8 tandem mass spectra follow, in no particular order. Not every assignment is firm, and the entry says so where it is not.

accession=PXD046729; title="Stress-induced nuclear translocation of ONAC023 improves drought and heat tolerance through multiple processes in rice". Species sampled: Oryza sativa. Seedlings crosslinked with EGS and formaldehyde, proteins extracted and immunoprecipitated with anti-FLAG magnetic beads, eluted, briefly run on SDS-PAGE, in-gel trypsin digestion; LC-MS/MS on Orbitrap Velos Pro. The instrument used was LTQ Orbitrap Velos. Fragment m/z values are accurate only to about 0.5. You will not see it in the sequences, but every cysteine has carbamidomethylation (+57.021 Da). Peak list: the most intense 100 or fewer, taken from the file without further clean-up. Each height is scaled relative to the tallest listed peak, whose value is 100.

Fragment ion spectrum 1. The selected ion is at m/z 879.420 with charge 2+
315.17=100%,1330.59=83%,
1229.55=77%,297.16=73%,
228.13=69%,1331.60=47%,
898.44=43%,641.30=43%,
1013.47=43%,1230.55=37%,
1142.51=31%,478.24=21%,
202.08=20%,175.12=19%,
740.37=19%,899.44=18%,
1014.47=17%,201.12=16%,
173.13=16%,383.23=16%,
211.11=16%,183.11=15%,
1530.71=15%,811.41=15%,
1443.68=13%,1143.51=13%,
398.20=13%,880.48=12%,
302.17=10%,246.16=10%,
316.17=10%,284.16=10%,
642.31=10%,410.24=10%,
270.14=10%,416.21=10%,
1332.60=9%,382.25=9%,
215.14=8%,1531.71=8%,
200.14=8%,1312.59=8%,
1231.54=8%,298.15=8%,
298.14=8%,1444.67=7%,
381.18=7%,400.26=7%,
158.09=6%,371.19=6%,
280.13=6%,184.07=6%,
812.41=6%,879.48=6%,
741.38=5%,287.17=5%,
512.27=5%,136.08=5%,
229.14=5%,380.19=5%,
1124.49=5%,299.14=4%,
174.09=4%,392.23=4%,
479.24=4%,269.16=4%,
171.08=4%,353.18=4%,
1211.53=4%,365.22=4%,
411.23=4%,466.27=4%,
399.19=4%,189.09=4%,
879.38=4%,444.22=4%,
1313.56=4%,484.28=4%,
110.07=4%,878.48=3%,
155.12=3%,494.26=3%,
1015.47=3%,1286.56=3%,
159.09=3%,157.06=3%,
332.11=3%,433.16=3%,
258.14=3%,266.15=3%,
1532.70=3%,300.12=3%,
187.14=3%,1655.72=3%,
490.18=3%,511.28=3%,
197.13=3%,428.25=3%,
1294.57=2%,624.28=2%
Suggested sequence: not identified

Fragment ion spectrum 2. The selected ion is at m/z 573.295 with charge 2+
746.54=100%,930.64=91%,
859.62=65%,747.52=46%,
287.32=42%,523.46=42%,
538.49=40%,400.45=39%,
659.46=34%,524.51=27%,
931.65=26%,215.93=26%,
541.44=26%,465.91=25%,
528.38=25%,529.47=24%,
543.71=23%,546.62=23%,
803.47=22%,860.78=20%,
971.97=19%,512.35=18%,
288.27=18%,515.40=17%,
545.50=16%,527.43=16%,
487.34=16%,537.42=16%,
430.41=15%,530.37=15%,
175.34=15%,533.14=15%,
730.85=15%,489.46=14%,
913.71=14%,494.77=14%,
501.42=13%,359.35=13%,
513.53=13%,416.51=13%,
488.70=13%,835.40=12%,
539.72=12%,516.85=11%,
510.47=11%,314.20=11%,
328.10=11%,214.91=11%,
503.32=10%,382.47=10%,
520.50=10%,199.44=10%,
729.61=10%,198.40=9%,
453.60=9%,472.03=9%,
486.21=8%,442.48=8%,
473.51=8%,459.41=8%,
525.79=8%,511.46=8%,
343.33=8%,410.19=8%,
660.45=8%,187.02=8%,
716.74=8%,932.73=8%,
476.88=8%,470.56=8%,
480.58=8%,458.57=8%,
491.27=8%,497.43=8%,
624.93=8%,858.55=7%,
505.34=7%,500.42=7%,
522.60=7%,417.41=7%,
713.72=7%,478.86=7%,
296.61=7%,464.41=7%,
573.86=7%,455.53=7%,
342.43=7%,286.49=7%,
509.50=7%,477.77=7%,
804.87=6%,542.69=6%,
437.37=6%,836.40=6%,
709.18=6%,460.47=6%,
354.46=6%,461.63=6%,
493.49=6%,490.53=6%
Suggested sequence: ERISY(+79.97)KIR selected as M+1
Match confidence: probable, 90%
Peak assignments:
175.34 y1
416.51 y3
659.46 y4
746.54 y5
859.62 y6
430.41 y6(2+)
382.47 b3-NH3
486.21 b4 or b7(2+)
660.45 y4 M+1
747.52 y5 M+1
860.78 y6 M+1

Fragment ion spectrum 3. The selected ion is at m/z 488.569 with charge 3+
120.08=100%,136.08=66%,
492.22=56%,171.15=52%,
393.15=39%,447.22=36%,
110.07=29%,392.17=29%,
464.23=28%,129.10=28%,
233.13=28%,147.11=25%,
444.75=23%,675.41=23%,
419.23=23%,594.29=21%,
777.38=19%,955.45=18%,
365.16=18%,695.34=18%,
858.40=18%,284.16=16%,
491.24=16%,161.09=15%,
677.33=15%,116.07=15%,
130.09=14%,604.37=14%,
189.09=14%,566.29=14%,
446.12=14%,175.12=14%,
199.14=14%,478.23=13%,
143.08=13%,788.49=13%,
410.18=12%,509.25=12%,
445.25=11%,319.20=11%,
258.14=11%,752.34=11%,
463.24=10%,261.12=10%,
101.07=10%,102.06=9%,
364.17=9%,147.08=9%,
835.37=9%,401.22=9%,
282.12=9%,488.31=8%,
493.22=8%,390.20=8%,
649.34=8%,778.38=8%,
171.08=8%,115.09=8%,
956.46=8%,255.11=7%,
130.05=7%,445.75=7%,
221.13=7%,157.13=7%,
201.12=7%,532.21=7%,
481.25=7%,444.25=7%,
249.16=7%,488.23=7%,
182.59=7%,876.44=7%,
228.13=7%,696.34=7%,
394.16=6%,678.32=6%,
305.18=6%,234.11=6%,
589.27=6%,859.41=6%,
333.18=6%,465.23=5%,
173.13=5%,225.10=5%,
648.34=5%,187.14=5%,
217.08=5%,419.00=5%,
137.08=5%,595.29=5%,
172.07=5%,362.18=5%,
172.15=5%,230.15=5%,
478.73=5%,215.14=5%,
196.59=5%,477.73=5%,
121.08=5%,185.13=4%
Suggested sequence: AAIHLPT(+79.97)WGCAGK selected as M+2
Match confidence: confident, 99%
Peak assignments:
147.11 y1
492.22 y5
478.73 y8(2+)
143.08 b2
594.29 b10(2+)
187.14 y2-NH3
258.14 y3-NH3
858.40 y8-H3PO4
115.09 a2
228.13 a3
393.15 b4 or b7(2+)
110.07 immonium H
493.22 y5 M+1

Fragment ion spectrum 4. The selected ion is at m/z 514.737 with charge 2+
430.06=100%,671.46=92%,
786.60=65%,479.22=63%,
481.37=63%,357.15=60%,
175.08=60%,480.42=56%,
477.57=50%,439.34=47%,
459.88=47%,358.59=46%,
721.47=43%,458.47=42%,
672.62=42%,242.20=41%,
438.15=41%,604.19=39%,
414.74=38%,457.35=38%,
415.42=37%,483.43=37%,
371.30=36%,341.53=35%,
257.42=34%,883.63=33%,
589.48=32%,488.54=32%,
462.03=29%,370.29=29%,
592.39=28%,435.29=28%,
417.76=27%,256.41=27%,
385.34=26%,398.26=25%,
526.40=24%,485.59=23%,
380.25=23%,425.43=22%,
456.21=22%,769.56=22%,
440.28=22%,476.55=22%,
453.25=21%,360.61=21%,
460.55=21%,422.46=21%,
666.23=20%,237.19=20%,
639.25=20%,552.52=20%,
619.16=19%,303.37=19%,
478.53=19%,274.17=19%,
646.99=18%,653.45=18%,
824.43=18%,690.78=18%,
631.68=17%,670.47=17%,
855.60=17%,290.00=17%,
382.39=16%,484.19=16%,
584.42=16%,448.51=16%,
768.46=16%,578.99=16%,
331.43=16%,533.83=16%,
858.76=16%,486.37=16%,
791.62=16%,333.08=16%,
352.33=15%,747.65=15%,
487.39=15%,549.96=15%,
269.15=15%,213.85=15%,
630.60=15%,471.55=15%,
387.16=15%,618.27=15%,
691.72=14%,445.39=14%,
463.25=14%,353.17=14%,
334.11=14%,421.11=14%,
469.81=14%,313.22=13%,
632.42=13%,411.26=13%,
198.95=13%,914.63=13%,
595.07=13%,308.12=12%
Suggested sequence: KLDWET(+79.97)R selected as M+1
Match confidence: probable, 90%
Peak assignments:
175.08 y1
671.46 y4
786.60 y5
242.20 b2
357.15 b3
526.40 b4-NH3
672.62 y4 M+1

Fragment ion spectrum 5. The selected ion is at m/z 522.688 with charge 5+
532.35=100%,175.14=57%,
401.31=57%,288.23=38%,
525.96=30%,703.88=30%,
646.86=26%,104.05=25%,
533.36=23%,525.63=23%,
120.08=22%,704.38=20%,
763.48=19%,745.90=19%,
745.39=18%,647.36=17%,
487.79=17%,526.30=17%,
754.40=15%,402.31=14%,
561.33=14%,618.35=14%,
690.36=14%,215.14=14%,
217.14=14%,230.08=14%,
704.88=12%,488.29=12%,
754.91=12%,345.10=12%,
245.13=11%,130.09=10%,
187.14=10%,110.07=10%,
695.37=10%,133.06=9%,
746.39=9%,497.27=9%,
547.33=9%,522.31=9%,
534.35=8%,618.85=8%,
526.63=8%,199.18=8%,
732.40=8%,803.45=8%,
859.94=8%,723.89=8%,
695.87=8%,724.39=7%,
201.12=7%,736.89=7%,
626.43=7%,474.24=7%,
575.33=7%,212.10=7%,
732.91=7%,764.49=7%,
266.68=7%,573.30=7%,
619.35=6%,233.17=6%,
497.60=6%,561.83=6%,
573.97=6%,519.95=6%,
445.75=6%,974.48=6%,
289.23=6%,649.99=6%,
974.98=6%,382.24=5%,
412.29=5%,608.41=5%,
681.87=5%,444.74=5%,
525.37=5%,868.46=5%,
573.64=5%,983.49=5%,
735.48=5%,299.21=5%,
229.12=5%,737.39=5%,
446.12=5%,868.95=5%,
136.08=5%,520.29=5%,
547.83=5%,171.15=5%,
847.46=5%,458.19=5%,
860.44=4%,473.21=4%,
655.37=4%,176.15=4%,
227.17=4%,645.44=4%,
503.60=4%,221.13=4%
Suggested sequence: RSS(+79.97)KWPALIESLVTNALDFLLR
Match confidence: possible, 40%
Also possible: RSSKWPALIES(+79.97)LVTNALDFLLR [unlikely, 25%]; RS(+79.97)SKWPALIESLVTNALDFLLR [unlikely, 20%]; RSSKWPALIESLVT(+79.97)NALDFLLR [unlikely, 10%]
Peak assignments under the best match:
175.14 y1
288.23 y2
401.31 y3
847.46 y7
745.90 y13(2+)
645.44 y5-H2O
227.17 b2-NH3
221.13 b4-H3PO4(2+)
724.39 b6-H3PO4
868.46 b16-H3PO4(2+)
120.08 immonium F
402.31 y3 M+1

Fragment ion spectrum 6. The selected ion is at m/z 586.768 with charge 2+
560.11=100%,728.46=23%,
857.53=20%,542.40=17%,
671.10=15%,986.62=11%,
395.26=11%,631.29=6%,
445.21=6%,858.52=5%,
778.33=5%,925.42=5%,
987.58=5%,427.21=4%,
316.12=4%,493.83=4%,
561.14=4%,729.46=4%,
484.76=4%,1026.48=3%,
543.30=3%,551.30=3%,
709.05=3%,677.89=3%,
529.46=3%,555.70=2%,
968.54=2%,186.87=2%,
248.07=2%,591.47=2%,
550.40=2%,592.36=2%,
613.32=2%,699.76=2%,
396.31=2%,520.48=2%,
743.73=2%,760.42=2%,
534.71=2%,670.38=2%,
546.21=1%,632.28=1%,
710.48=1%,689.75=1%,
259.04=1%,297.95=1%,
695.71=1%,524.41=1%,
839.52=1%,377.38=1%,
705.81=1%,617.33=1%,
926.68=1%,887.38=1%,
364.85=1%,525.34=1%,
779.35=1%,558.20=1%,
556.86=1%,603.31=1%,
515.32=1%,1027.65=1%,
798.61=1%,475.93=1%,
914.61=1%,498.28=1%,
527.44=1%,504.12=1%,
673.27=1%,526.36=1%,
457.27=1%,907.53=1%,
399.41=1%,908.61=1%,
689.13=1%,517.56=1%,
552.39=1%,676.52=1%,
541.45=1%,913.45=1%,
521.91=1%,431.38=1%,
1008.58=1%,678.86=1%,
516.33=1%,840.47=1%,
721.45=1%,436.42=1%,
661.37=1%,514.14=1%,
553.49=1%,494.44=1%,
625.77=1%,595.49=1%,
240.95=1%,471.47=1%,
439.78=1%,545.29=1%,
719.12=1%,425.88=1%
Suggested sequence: SDLEFPGS(+79.97)LK
Match confidence: probable, 95%
Peak assignments:
728.46 y6
857.53 y7
316.12 b3
445.21 b4
1026.48 b9
987.58 y9-H3PO4
729.46 y6 M+1
858.52 y7 M+1
1027.65 b9 M+1

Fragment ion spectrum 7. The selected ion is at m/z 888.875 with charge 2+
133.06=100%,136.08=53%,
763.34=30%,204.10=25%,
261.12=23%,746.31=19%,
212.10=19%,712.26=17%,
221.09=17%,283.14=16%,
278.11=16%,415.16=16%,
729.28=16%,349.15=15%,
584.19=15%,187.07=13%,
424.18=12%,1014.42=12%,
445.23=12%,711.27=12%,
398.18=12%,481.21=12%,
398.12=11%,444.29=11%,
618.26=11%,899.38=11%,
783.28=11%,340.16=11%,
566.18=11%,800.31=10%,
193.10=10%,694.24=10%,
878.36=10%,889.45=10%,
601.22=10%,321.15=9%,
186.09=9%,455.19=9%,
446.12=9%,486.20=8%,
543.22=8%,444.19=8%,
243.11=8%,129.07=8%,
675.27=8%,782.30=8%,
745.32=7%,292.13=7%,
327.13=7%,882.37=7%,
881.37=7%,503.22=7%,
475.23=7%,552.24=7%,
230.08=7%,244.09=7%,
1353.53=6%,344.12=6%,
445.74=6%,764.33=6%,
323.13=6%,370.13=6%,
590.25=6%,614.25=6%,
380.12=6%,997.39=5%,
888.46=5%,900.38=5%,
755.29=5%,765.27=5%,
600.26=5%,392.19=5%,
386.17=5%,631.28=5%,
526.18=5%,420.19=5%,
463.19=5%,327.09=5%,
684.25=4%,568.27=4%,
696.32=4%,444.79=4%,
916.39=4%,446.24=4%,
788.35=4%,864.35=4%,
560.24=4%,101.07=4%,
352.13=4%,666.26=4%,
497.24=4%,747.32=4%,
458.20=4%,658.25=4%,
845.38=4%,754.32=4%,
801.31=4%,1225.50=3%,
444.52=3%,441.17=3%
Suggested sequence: unassigned

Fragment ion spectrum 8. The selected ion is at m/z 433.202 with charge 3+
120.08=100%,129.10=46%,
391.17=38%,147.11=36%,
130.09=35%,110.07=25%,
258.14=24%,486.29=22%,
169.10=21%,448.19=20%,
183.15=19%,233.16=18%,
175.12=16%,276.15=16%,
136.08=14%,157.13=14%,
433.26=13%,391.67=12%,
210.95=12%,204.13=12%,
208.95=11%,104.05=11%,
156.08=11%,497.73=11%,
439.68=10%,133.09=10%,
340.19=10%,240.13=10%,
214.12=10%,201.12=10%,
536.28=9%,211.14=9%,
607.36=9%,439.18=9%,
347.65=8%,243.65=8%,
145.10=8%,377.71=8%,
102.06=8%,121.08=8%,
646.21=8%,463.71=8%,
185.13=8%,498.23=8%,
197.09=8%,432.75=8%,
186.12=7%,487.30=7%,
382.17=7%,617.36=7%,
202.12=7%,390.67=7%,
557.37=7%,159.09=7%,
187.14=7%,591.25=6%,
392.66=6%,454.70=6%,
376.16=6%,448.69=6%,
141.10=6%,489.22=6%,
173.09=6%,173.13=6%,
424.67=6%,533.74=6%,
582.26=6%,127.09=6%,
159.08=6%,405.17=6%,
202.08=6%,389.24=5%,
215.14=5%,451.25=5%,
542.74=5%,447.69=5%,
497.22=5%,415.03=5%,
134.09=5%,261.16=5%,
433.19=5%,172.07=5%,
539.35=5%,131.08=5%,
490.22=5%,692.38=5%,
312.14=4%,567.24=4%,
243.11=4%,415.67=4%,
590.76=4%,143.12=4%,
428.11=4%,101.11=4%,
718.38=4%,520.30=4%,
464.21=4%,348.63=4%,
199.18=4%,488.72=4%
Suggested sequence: unassigned